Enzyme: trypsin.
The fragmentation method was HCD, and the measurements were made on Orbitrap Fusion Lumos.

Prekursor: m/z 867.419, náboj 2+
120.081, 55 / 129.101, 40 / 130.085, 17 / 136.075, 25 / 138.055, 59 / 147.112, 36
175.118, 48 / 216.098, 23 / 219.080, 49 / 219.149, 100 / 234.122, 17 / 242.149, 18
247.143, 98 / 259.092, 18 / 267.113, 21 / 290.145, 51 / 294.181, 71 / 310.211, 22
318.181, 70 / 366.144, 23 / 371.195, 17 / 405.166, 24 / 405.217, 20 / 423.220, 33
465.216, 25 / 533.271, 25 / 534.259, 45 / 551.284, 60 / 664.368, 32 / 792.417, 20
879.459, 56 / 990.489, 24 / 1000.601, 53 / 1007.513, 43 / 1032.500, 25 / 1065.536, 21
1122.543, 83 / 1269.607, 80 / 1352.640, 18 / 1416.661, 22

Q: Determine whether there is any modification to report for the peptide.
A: Yes, the peptide bears oxidation on M4.

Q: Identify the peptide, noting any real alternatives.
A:
1. VFAM[+15.9949]FDQSQIQEFK, 0.99

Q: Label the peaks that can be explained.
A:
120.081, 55 imm F / 129.101, 40 y1-H2O / 130.085, 17 y1-NH3 / 136.075, 25 n/a / 138.055, 59 n/a / 147.112, 36 y1
175.118, 48 n/a / 216.098, 23 internal QS / 219.080, 49 internal AM[+15.9949] / 219.149, 100 a2 / 234.122, 17 n/a / 242.149, 18 internal QI
247.143, 98 b2 / 259.092, 18 n/a / 267.113, 21 n/a / 290.145, 51 n/a / 294.181, 71 y2 / 310.211, 22 n/a
318.181, 70 b3 / 366.144, 23 internal FAM[+15.9949] / 371.195, 17 internal IQE / 405.166, 24 n/a / 405.217, 20 y3-H2O / 423.220, 33 y3
465.216, 25 b4 / 533.271, 25 y4-H2O / 534.259, 45 y4-NH3 / 551.284, 60 y4 / 664.368, 32 y5 / 792.417, 20 y6
879.459, 56 y7 / 990.489, 24 y8-NH3 / 1000.601, 53 n/a / 1007.513, 43 y8 / 1032.500, 25 n/a / 1065.536, 21 n/a
1122.543, 83 y9 / 1269.607, 80 y10 / 1352.640, 18 y11-CH4SO / 1416.661, 22 y11

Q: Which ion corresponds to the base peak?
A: Ion a2 is the peak at m/z 219.149: the first 2 residues (VF), charge 1+, minus CO.

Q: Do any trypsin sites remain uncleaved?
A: Missed sites: 0.